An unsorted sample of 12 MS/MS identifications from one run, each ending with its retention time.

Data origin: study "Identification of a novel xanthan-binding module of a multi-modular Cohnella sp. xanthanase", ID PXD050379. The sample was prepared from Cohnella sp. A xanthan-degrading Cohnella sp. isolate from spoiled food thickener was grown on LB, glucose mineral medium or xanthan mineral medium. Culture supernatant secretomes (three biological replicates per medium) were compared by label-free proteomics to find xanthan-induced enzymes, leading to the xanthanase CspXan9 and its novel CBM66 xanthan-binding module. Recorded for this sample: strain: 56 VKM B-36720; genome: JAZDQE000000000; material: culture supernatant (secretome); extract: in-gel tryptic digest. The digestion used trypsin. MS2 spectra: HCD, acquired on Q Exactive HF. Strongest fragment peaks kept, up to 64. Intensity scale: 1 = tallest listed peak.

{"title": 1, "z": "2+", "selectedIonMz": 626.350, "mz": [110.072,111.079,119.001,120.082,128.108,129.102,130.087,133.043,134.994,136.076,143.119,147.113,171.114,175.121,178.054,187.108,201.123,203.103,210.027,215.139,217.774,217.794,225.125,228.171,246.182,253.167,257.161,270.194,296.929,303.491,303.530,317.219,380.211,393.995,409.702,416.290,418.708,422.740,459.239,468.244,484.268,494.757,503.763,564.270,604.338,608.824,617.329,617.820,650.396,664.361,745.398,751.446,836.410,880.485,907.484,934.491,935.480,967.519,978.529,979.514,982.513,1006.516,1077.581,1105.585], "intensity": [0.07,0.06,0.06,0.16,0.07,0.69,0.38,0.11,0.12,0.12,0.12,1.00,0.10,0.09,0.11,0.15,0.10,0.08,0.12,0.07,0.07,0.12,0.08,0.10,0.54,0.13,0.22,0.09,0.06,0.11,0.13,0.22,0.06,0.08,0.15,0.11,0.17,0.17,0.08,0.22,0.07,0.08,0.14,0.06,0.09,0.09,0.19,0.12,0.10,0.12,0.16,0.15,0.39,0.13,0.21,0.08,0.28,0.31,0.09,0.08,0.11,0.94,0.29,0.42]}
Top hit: LRGTFTC(+57.02)VAVK (confidence 98%)
Peak labels: 147.113: y1, 1006.516: b9, 129.102: y1-H2O, 246.182: y2, 1105.585: b10, 836.410: b7, 130.087: y1-NH3, 935.480: b8, 317.219: y3, 468.244: b8²⁺, 907.484: a8, 418.708: b7²⁺, 120.082: immonium F, 409.702: b7-H2O²⁺, 503.763: b9²⁺, 253.167: b2-NH3, 143.119: int VA-CO, 133.043: immonium C(cam), 982.513: y9, 416.290: y4, 228.171: y2-H2O, 171.114: int VA, 270.194: b2, 494.757: b9-H2O²⁺, 459.239: b8-H2O²⁺
Recorded at 37.3 min

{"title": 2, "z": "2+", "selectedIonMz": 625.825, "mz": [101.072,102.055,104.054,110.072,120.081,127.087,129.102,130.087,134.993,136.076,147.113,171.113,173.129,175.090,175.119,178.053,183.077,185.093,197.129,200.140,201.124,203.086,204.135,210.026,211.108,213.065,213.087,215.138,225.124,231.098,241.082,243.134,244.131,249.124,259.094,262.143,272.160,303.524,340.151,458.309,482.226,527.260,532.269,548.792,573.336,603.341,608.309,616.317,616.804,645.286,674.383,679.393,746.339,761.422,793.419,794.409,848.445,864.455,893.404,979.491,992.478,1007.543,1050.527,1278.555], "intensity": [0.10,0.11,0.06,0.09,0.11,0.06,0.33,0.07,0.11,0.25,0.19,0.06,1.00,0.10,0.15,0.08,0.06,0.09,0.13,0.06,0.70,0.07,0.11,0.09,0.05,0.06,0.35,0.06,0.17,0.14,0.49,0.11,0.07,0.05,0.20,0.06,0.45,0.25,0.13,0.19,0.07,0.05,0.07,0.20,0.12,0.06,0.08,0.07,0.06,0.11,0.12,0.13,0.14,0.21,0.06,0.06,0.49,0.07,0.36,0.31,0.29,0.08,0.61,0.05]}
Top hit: TVAMSSTDGLIR (confidence 99%)
Peak labels: 173.129: a2, 201.124: b2, 1050.527: y10, 848.445: y8, 272.160: b3, 979.491: y9, 761.422: y7, 458.309: y4, 175.119: y1, 573.336: y5, 674.383: y6, 175.090: int AM-CO, 203.086: int AM, 171.113: int VA, 104.054: immonium M
Recorded at 42.5 min

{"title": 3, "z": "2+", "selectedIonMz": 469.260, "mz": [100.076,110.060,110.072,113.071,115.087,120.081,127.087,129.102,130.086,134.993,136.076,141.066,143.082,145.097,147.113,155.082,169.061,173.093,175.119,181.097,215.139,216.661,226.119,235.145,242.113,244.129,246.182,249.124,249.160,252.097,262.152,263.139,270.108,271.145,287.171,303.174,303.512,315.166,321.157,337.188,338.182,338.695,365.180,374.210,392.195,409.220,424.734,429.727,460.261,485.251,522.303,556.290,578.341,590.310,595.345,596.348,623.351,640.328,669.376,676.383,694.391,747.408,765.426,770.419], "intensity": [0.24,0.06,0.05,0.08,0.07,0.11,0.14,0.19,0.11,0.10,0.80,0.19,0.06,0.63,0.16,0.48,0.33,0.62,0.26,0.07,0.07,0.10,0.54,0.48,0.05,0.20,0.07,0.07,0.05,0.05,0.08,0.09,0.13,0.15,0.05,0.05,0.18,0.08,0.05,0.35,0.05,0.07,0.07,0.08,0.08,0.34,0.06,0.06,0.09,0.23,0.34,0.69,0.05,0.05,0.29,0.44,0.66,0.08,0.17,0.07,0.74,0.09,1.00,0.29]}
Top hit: ATAATLFSR (confidence 99%)
Peak labels: 765.426: y7, 694.391: y6, 623.351: y5, 145.097: a2, 173.093: b2, 226.119: b3-H2O, 155.082: b2-H2O, 522.303: y4, 409.220: y3, 175.119: y1, 244.129: b3, 120.081: immonium F, 374.210: y7-H2O²⁺, 262.152: y2, 392.195: y3-NH3, 315.166: b4, 676.383: y6-H2O, 115.087: int AA-CO, 338.695: y6-H2O²⁺, 215.139: int TL, 424.734: y8-H2O²⁺, 143.082: int AA, 303.174: y5-H2O²⁺, 287.171: a4
Recorded at 42.6 min

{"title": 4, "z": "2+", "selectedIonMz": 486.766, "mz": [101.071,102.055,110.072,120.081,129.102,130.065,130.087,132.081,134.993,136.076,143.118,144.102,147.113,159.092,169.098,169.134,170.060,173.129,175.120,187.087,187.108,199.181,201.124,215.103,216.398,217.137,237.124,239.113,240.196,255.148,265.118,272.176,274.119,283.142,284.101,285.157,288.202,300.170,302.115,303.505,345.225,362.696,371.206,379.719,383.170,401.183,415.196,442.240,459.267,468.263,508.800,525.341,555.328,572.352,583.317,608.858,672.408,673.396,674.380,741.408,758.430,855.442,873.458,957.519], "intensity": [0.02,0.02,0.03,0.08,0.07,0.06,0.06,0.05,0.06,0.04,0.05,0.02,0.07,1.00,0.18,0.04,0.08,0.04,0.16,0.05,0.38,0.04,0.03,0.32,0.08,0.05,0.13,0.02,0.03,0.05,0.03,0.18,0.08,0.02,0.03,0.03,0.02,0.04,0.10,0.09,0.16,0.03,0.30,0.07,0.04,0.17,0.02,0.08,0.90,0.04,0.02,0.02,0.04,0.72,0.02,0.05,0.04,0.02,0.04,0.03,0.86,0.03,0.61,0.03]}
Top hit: VDWLNGLR (confidence 99%)
Peak labels: 159.092: immonium W, 459.267: y4, 758.430: y6, 572.352: y5, 873.458: y7, 187.108: a2, 215.103: b2, 371.206: y6-NH3²⁺, 272.176: int WL-CO, 401.183: b3, 345.225: y3, 175.120: y1, 302.115: int DW, 274.119: int DW-CO, 442.240: y4-NH3, 379.719: y6²⁺, 383.170: b3-H2O, 300.170: int WL, 555.328: y5-NH3, 285.157: int LNG, 741.408: y6-NH3, 855.442: y7-H2O, 288.202: y2, 415.196: int DWL
Recorded at 53.0 min

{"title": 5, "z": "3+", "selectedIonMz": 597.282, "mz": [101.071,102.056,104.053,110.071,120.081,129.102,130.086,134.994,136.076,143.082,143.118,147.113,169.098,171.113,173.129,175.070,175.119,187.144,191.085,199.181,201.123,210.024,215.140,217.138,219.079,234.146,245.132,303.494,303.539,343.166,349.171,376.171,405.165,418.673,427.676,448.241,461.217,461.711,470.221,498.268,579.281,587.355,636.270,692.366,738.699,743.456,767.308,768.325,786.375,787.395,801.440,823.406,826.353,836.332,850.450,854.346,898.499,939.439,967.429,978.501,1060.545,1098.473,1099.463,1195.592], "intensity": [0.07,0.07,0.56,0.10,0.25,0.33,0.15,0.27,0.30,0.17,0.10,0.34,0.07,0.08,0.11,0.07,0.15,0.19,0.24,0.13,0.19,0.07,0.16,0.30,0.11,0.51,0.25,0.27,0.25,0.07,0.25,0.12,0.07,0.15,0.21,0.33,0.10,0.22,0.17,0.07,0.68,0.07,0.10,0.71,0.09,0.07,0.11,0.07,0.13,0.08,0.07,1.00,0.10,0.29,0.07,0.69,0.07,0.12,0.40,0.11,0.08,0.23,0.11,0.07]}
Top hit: SMDRYNSIMLMVDSK (confidence 99%)
Peak labels: 823.406: y7, 692.366: y6, 854.346: b7, 579.281: y5, 104.053: immonium M, 234.146: y2, 967.429: b8, 147.113: y1, 448.241: y4, 129.102: y1-H2O, 136.076: immonium Y, 217.138: int IM-CO, 836.332: b7-H2O, 245.132: int IM, 349.171: y3, 191.085: a2, 1098.473: b9, 427.676: b7²⁺, 201.123: int SI, 418.673: b7-H2O²⁺, 130.086: y1-NH3, 786.375: y13²⁺, 939.439: a8, 376.171: int MLM, 173.129: int SI-CO, 219.079: b2, 767.308: b6, 826.353: a7
Recorded at 52.0 min

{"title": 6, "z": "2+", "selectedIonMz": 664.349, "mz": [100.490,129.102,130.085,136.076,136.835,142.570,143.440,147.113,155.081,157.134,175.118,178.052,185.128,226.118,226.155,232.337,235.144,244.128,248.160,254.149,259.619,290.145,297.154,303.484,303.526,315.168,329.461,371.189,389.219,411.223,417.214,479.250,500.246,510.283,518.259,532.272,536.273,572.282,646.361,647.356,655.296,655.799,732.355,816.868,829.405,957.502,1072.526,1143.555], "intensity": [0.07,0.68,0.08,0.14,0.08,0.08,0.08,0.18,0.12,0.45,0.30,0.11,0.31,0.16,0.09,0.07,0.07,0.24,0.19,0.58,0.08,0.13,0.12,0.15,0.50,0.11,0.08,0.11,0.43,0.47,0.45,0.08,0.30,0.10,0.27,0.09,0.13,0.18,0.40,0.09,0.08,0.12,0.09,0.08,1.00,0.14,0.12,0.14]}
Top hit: AIADKPAEIEDR (confidence 99%)
Peak labels: 829.405: y7, 411.223: int PAEI, 157.134: a2, 185.128: b2, 175.118: y1, 572.282: y10²⁺, 957.502: y8, 1143.555: y10, 290.145: y2, 1072.526: y9, 371.189: b4, 315.168: int ADK, 732.355: y6, 532.272: y4, 479.250: y8²⁺, 655.296: int PAEIED
Recorded at 31.3 min

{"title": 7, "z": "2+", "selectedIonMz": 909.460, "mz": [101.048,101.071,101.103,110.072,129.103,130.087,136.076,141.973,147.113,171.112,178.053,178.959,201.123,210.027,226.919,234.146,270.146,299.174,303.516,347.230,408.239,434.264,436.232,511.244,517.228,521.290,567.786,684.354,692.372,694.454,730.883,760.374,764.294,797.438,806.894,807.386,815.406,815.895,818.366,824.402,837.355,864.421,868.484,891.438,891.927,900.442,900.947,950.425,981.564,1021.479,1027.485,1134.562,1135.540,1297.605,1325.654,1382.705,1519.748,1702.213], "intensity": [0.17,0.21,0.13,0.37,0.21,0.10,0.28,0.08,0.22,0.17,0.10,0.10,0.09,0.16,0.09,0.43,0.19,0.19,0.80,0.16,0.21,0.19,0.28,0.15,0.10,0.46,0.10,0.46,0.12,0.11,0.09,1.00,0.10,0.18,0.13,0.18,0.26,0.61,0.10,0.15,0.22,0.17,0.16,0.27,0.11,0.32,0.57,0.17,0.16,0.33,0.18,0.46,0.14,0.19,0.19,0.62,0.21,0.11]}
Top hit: AVQHGNDDLALYSSLSK (confidence 99%)
Peak labels: 760.374: y14²⁺, 1382.705: y13, 815.895: y15-NH3²⁺, 900.947: precursor-NH3²⁺, 1134.562: b11, 684.354: y6, 521.290: y5, 234.146: y2, 110.072: immonium H, 1021.479: b10, 900.442: precursor-H2O²⁺, 136.076: immonium Y, 436.232: b4, 815.406: y15-H2O²⁺, 147.113: y1, 837.355: b8, 1519.748: y14, 408.239: a4, 101.071: immonium Q, 129.103: y1-H2O, 434.264: y4, 299.174: b3, 1297.605: b12, 1325.654: y12, 797.438: y7, 950.425: b9, 171.112: b2, 981.564: y9, 347.230: y3, 868.484: y8, 511.244: b10²⁺, 824.402: y15²⁺, 567.786: b11²⁺, 130.087: y1-NH3, 201.123: int SL
Recorded at 44.8 min

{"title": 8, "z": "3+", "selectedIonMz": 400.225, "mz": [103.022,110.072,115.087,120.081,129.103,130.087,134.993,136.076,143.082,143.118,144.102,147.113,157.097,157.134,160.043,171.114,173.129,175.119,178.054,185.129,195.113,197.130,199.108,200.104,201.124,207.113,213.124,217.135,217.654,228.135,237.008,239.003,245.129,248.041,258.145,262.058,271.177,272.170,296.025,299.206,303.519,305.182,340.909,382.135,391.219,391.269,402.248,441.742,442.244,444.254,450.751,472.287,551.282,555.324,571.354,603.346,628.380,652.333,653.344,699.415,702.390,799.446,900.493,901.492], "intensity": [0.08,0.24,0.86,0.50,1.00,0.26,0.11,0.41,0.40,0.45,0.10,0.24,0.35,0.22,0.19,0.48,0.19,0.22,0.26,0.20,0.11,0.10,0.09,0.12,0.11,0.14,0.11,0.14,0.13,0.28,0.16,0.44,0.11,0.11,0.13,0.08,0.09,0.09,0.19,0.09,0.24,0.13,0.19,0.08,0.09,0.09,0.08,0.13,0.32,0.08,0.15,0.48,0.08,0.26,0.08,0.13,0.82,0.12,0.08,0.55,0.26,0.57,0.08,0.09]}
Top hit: AAGVTPFIHTGK (confidence 99%)
Peak labels: 129.103: y1-H2O, 115.087: a2, 799.446: y7, 120.081: immonium F, 143.082: b2, 442.244: y4, 228.135: int AGV, 130.087: y1-NH3, 555.324: y5, 702.390: y6, 147.113: y1, 110.072: immonium H, 450.751: y8²⁺, 258.145: int GVT, 441.742: y8-H2O²⁺, 305.182: y3, 200.104: b3, 391.219: y7-H2O²⁺, 901.492: y8 isotope, 900.493: y8, 653.344: int PFIHTG
Recorded at 39.3 min

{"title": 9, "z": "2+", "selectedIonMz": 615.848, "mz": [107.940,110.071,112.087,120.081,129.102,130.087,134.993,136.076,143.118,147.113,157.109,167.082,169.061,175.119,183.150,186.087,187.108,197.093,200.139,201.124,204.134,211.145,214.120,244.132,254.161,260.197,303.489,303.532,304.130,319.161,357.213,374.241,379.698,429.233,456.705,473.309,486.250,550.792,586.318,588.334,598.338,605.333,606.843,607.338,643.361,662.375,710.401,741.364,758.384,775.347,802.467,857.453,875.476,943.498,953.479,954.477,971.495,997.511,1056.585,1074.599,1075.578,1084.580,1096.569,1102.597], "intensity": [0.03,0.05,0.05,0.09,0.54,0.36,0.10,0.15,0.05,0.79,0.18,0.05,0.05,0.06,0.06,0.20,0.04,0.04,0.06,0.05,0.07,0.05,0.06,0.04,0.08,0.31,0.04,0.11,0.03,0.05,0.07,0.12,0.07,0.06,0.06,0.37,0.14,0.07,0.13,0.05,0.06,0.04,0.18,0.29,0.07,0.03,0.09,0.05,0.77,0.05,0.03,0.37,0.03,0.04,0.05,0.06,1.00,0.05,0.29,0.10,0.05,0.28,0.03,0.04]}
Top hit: RPLFEDVNIK (confidence 99%)
Peak labels: 971.495: b8, 147.113: y1, 758.384: b6, 129.102: y1-H2O, 473.309: y4, 857.453: b7, 130.087: y1-NH3, 260.197: y2, 1056.585: y9-H2O, 607.338: precursor-NH3²⁺, 1084.580: b9, 606.843: precursor-H2O²⁺, 486.250: b8²⁺, 374.241: y3, 120.081: immonium F, 254.161: b2, 379.698: b6²⁺, 643.361: b5, 357.213: y3-NH3, 214.120: int VN, 183.150: int PL-CO, 954.477: b8-NH3, 429.233: b7²⁺, 953.479: b8-H2O, 211.145: int PL, 741.364: b6-NH3, 112.087: immonium R-NH3, 588.334: y5, 943.498: a8
Recorded at 45.7 min

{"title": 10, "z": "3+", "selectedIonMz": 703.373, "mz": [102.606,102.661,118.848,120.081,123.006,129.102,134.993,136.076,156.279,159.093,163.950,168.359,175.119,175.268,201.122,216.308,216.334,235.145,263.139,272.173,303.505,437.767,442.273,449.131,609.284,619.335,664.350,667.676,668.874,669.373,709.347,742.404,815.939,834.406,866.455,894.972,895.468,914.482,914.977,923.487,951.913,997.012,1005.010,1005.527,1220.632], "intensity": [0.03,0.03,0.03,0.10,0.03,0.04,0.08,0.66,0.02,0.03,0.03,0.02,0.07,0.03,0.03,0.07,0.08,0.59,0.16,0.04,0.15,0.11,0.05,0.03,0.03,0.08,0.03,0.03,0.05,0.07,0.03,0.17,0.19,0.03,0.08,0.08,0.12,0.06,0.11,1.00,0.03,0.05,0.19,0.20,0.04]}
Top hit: VYGGTFFVFTDYLRPAVR (confidence 99%)
Peak labels: 923.487: y16²⁺, 136.076: immonium Y, 235.145: a2, 1005.010: y17²⁺, 815.939: y13²⁺, 742.404: y12²⁺, 263.139: b2, 895.468: y15²⁺ isotope, 437.767: y7²⁺, 914.977: y16-NH3²⁺, 120.081: immonium F, 619.335: y10²⁺, 894.972: y15²⁺, 866.455: y14²⁺, 175.119: y1, 669.373: y11²⁺ isotope, 914.482: y16-H2O²⁺, 668.874: y11²⁺, 442.273: y4, 1220.632: y10-NH3
Recorded at 62.1 min

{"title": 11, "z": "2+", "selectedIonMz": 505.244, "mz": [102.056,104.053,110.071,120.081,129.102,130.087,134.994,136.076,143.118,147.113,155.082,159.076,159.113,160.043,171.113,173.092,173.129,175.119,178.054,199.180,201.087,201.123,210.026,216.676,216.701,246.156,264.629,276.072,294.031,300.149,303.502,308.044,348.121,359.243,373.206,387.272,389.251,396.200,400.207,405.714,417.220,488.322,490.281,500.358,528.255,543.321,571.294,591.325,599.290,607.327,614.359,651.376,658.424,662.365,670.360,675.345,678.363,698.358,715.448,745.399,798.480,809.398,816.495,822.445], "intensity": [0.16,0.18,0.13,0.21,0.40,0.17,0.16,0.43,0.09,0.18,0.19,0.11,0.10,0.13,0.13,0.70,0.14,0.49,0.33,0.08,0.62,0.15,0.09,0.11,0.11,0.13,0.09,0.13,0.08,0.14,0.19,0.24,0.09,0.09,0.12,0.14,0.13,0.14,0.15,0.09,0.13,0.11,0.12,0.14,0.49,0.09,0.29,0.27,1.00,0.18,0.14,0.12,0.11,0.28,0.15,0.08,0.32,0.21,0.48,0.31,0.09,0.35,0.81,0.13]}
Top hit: AEM(+15.99)ATMIAR (confidence 98%)
Peak labels: 173.092: a2, 201.087: b2, 175.119: y1, 809.398: y7, 745.399: y7-CH4SO, 662.365: y6, 591.325: y5, 104.053: immonium M, 102.056: immonium E, 396.200: y7-H2O²⁺, 246.156: y2, 490.281: y4, 348.121: b3, 359.243: y3
Looks chimeric with: RADGQAVTGGTILVR, charge 3, m/z 505.29; its peaks: 387.272: y3, 500.358: y4, 528.255: b5, 599.290: b6, 658.424: y6, 698.358: b7, 715.448: y7, 816.495: y8
Recorded at 38.7 min

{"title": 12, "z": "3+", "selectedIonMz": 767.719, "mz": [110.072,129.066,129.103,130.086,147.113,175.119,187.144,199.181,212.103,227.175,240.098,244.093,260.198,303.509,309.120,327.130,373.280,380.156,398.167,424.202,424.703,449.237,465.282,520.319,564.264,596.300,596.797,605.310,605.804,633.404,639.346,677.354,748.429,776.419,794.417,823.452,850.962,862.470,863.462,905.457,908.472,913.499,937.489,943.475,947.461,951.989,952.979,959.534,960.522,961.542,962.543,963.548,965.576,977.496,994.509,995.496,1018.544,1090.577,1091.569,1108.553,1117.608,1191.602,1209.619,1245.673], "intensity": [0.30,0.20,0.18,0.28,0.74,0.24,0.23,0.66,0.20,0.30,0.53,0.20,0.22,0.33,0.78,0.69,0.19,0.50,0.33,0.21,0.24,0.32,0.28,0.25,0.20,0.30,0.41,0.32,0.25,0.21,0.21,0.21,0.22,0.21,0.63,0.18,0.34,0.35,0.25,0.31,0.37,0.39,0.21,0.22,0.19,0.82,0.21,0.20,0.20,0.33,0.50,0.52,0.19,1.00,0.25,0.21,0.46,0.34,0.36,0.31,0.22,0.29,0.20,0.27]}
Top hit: QQSAADIDQVQVIEVIDHHR (confidence 90%)
Peak labels: 327.130: b3-NH3, 794.417: y13²⁺, 240.098: b2-NH3, 1018.544: y8, 908.472: y15²⁺, 850.962: y14²⁺, 398.167: b4-NH3, 449.237: y3, 905.457: y7, 110.072: immonium H, 1245.673: y10, 175.119: y1, 1117.608: y9, 677.354: y5, 995.496: b18²⁺, 776.419: y6, 564.264: y4
Looks chimeric with: IITHPNFNGNTLDNDIM(+15.99)LIK, charge 3, m/z 767.06; its peaks: 147.113: y1, 227.175: b2, 260.198: y2, 373.280: y3, 465.282: b4, 520.319: y4, 633.404: y5, 748.429: y6, 823.452: b7, 862.470: y7, 937.489: b8, 977.496: y8, 994.509: b9, 1090.577: y9, 1108.553: b10
Recorded at 52.9 min